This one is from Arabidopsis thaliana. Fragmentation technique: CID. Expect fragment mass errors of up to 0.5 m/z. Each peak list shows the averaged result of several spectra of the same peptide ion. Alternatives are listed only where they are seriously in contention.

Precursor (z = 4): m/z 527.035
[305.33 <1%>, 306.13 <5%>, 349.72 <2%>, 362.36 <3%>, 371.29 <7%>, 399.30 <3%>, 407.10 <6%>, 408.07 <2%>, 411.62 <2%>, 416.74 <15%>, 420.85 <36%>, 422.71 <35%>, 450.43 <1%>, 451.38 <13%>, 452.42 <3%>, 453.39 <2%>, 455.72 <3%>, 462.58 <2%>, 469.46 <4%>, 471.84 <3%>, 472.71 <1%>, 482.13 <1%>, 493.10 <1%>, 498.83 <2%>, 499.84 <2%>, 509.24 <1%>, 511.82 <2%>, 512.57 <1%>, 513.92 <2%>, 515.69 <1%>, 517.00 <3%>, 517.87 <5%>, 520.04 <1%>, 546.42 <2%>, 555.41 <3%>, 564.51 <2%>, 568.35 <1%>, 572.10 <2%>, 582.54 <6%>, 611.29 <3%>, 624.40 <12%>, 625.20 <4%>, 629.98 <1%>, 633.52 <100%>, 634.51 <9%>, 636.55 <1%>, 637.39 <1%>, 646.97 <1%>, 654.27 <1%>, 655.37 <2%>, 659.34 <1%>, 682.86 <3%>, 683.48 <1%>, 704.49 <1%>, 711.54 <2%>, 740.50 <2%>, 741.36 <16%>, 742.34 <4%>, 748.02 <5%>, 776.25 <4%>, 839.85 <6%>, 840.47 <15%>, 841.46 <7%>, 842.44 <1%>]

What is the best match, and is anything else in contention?
(itraq8)-SYWVPLIEDSC(cam)K(itraq8)
Reliability: very strong

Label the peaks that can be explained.
420.85	b4(2+)
451.38	y1
452.42	y1 isotope
555.41	b2
582.54	b7(2+)
611.29	y2
624.40	y8-H2O(2+)
633.52	y8(2+)
682.86	y9(2+)
741.36	b3
742.34	b3 isotope
748.02	b10(2+)
840.47	b4
841.46	b4 isotope

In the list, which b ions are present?
b2, b3, b4, b7 and b10.